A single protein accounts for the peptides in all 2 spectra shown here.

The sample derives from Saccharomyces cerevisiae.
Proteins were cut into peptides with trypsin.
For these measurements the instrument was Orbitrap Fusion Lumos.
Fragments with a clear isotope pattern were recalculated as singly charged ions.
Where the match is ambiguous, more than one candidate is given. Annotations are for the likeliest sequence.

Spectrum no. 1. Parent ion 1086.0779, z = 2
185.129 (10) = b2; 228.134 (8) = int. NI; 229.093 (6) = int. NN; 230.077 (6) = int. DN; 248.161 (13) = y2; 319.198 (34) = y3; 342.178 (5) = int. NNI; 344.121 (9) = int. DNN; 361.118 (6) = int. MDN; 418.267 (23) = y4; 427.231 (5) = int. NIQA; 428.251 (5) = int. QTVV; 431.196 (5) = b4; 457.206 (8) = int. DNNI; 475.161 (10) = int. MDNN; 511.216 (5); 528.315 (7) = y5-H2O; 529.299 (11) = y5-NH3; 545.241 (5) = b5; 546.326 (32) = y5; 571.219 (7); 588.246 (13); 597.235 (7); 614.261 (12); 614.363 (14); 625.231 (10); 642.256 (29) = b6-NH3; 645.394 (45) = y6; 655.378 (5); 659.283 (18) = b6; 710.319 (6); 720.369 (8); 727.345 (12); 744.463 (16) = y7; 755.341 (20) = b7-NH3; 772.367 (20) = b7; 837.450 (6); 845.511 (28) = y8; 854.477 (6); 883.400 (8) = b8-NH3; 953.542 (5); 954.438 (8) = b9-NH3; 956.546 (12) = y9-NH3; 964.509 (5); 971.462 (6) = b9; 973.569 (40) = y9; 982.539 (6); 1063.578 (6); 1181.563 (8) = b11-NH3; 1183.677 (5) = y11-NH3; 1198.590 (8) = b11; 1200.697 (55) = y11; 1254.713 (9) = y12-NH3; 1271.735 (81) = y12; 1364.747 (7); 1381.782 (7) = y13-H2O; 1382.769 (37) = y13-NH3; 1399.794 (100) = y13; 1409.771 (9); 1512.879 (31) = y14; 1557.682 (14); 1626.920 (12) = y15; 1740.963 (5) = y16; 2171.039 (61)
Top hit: ALMDNNIQANIQTVVQVATK [0.99]

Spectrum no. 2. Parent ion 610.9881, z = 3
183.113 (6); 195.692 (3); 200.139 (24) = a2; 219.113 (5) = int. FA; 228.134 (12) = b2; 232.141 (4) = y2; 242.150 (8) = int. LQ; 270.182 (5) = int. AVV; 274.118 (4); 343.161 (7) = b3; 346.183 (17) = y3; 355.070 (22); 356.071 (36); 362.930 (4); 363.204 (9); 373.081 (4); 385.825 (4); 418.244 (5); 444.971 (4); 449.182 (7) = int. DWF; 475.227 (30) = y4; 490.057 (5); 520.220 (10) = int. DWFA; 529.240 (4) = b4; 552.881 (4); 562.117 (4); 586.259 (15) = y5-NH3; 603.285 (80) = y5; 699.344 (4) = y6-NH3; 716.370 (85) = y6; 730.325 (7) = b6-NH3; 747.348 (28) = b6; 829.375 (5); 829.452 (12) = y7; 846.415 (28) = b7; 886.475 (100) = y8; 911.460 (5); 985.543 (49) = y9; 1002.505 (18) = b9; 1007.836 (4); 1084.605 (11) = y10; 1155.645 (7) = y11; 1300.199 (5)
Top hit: NLDWFAVVGILQENGR [0.99]

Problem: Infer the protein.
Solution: Clathrin heavy chain (CHC1, P22137).